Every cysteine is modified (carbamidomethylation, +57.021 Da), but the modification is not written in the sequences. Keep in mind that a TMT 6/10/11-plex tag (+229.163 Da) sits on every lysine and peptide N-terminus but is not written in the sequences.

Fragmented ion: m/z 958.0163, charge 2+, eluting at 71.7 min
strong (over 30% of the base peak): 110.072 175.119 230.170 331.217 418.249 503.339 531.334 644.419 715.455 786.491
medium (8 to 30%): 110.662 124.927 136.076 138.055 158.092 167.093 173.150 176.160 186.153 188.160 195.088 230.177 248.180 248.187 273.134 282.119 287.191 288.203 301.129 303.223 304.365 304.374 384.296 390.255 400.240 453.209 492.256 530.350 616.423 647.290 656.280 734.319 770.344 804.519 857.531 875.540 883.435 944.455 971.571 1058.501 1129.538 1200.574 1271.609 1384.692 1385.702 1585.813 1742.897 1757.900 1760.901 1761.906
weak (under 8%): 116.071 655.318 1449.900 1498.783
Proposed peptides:
  TSILAAANPISGHYDR	almost certain
Mods: only the fixed ones
Chemical formula: C81[13C]4H136N23[15N]O26
Calculated monoisotopic mass: 1914.0162 Da
Share of listed intensity explained: 73%
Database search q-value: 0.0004
Taxon: Homo sapiens
Observed mass: 1914.018 Da
Order not shown by the fragments: P9-I10, G12-H13, Y14-D15
Peaks accounted for: 175.119 y1+ | 453.209 y3+ | 647.290 y5+ | 734.319 y6+ | 944.455 y8+ | 1058.501 y9+ | 1129.538 y10+ | 1200.574 y11+ | 1271.609 y12+ | 1384.692 y13+ | 331.217 b1+ | 418.249 b2+ | 531.334 b3+ | 644.419 b4+ | 715.455 b5+ | 786.491 b6+ | 857.531 b7+ | 971.571 b8+ | 158.092 y1-NH3+ | 400.240 b2-H2O+ | 303.223 a1+ | 390.255 a2+ | 503.339 a3+ | 616.423 a4+ | 167.093 int(GH-CO) | 195.088 int(GH) | 273.134 int(HY-CO) | 282.119 int(SGH) | 301.129 int(HY) | 492.256 int(PISGH) | 655.318 int(PISGHY) | 110.072 H immonium | 136.076 Y immonium | 230.170 intact tag | 1385.702 y13+ isotope

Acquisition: Species: Homo sapiens. Recorded for this sample: run type: fraction series; material: cells; fraction: 8. Digest: trypsin. Instrument = Q Exactive HF; fragmentation = HCD.